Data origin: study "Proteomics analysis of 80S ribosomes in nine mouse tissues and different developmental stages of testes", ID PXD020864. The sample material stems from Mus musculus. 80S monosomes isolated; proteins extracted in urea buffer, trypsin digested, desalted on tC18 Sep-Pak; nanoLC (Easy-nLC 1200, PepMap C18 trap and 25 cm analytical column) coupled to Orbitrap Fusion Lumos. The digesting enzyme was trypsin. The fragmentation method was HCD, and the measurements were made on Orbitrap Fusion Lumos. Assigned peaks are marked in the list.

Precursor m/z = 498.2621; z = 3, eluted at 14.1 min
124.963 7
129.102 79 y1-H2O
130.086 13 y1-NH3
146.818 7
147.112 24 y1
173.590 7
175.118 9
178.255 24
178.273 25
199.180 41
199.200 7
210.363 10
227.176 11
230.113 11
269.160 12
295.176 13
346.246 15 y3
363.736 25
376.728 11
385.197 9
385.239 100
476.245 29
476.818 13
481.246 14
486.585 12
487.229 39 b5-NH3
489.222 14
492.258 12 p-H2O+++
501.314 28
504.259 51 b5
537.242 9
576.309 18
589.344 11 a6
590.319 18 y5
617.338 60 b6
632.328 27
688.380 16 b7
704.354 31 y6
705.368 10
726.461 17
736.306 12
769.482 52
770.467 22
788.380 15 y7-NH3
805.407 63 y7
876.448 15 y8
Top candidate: KGFGNIATNEDAKK (99%)
Modifications: none
Formula: C64H105N19O22
Calculated mass: 1491.7682 Da
Mass error: -2.5 ppm
Explained intensity: 43%
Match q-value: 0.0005
From protein: Fibrinogen beta chain (Fgb, Q8K0E8)
Residues: 291-304
Species: Mus musculus